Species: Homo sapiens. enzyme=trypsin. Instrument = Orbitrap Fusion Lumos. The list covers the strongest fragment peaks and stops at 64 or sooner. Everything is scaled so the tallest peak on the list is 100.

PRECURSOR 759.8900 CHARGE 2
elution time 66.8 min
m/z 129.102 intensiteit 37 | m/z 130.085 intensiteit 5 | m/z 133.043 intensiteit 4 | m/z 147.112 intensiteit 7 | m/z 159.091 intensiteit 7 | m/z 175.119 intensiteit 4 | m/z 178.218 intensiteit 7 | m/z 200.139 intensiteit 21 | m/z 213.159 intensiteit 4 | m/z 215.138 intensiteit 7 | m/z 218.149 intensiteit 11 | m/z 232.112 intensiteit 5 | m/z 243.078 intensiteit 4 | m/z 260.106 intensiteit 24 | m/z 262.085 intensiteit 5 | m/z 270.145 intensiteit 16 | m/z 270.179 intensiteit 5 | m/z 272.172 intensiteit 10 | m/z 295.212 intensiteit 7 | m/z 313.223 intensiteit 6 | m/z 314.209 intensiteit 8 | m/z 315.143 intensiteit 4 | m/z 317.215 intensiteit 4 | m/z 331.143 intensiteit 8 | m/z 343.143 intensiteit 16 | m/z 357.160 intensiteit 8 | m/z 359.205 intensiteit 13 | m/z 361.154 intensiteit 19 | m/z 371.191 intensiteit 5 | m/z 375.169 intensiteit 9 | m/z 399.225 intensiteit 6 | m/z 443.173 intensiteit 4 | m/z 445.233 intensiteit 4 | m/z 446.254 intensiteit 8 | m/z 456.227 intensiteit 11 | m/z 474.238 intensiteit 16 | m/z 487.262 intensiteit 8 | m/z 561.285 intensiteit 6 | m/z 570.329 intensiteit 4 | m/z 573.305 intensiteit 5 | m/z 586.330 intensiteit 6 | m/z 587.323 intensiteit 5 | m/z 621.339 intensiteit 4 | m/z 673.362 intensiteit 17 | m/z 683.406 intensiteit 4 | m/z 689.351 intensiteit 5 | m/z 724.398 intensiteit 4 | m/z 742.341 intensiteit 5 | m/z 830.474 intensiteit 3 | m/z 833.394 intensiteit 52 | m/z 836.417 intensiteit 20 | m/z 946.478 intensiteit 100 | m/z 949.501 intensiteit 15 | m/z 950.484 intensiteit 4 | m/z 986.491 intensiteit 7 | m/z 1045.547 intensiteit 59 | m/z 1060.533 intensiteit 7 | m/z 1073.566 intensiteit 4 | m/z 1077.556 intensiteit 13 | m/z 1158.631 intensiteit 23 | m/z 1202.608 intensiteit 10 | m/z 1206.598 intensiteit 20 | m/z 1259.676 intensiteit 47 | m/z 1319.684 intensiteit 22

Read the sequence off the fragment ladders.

Precursor at m/z 759.8900 and 2+, hence neutral mass 1517.765 Da.

y series | from C-terminus | start H2O + H+ (19.018):
y1 175.119: +156.101 = R
y2 272.172: +97.053 = P
y3 359.205: +87.033 = S
y4 487.262: +128.057 = Q
y5 586.330: +99.068 = V
y6 673.362: +87.032 = S
y7 833.394: +160.032 = C(+57.02)
y8 946.478: +113.084 = L/I
y9 1045.547: +99.069 = V
y10 1158.631: +113.084 = L/I
y11 1259.676: +101.045 = T
From the final y ion to the full peptide (MH+): 259.10 = a mass that would fit C(+57.02) + V, or M + Q

The b series is read from the N-terminus and starts from a proton (1.007):
b2 260.106: +259.099 = a mass that would fit C(+57.02) + V, or M + Q
b3 361.154: +101.048 = T
b4 474.238: +113.084 = L/I
b5 573.305: +99.067 = V

Reading, N- to C-terminus: {259.099}TLVLC[+57.0215]SVQSPR (unresolved stretches are given as masses). L = Leu or Ile.

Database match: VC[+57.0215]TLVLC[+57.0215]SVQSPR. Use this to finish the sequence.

259.099 = VC[+57.0215] (calculated 259.099)
Total: 1517.769 Da calculated, 1517.765 Da from the precursor.

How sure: firm, 99%
Fragment assignments: 133.04 -> Imm-C(cam), 175.12 -> y1, 213.16 -> internal-LV, 215.14 -> internal-TL, 232.11 -> a2, 260.11 -> b2, 262.09 -> internal-C[+57.0215]T, 272.17 -> y2, 314.21 -> internal-TLV, 343.14 -> b3-H2O, 357.16 -> internal-C[+57.0215]TL-H2O, 359.21 -> y3, 361.15 -> b3, 375.17 -> internal-C[+57.0215]TL, 456.23 -> b4-H2O, 474.24 -> b4, 487.26 -> y4, 573.31 -> b5, 586.33 -> y5, 621.34 -> y11-H2O^2, 673.36 -> y6, 833.39 -> y7, 946.48 -> y8, 1045.55 -> y9, 1158.63 -> y10, 1259.68 -> y11